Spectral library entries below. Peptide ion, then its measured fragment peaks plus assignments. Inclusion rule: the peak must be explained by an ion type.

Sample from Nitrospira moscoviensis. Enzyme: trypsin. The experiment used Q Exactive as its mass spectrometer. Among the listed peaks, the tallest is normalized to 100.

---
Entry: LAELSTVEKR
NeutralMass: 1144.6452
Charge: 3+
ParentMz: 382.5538
x: [84.045, 84.081, 86.097, 102.055, 112.087, 157.133, 158.092, 175.118, 185.128, 303.212, 360.206, 432.252, 531.321, 632.364, 719.399, 832.477]
RelativeIntensity: [12, 17, 100, 6, 7, 16, 5, 34, 6, 11, 6, 5, 7, 4, 22, 8]
label: ["imm. E-H2O", "imm. K-NH3", "imm. L/I", "imm. E", "imm. R-NH3", "a2", "y1-NH3", "y1", "b2", "y2", "y6++", "y3", "y4", "y5", "y6", "y7"]
P(correct): 99%

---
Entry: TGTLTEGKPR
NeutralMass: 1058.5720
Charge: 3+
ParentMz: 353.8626
x: [74.060, 84.045, 84.081, 86.097, 102.055, 112.087, 131.081, 141.066, 159.076, 175.118, 229.147, 272.171, 284.663, 344.191, 373.206, 400.732, 457.286, 470.763, 568.313, 586.328, 687.375, 800.451]
RelativeIntensity: [100, 24, 43, 99, 6, 4, 29, 5, 27, 16, 8, 36, 5, 20, 7, 5, 39, 8, 5, 23, 42, 6]
label: ["a1", "imm. E-H2O", "imm. K-NH3", "imm. L/I", "imm. E", "imm. R-NH3", "a2", "b2-H2O", "b2", "y1", "y4++", "y2", "y5-H2O++", "y6++", "b4", "y7++", "y4", "y9-H2O++", "y5-H2O", "y5", "y6", "y7"]
P(correct): 99%